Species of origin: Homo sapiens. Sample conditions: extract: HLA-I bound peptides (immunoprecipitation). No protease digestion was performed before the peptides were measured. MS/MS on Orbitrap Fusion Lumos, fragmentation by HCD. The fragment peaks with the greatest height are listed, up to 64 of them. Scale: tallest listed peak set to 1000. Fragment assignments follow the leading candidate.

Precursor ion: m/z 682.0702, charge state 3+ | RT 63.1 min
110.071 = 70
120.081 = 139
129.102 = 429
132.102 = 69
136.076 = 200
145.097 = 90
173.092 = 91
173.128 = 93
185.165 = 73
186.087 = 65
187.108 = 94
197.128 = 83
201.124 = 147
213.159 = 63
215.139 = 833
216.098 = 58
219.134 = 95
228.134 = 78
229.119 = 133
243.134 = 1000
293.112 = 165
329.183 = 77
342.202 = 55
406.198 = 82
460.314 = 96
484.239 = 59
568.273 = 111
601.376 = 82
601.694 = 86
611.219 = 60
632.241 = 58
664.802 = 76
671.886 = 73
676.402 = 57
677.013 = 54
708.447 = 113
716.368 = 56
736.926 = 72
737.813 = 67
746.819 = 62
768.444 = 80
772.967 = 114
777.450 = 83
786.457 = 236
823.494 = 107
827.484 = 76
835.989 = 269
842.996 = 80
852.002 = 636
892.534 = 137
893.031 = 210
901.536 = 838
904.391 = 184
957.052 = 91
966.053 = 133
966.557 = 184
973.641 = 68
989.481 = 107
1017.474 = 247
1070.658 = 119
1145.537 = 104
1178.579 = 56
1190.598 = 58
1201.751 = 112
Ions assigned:
  132.102 y(1)
  460.314 y(4)
  973.641 y(9)
  1201.751 y(11)
  601.376 y(11)(2+)
  708.447 y(13)(2+)
  772.967 y(14)(2+)
  823.494 y(15)(2+)
  852.002 y(16)(2+)
  901.536 y(17)(2+)
  966.053 y(18)(2+)
  243.134 b(2)
  342.202 b(3)
  957.052 b(18)(2+)
  213.159 y(2)-18
  1070.658 y(10)-18
  842.996 y(16)-18(2+)
  892.534 y(17)-18(2+)
  893.031 y(17)-17(2+)
  215.139 a(2)
  173.128 int(TV-28)
  201.124 int(TV)
  229.119 int(EV)
  966.557 y(18)(2+)+i
Match: LEVGTETIIDKSKAVKTVL
Confidence in the match: near certain, 99%
Chemical formula: C91H162N22O30
Precursor error: +3.0 ppm
Share of listed intensity explained: 56%
Protein match: Hydroxymethylglutaryl-CoA synthase, mitochondrial (HMGCS2, P54868)
Location: 127-145
Taxon: Homo sapiens
Observed mass: 2043.189 Da
Stretches of unproven order: T7-I8, I9-D10, K11-V15, K16-V18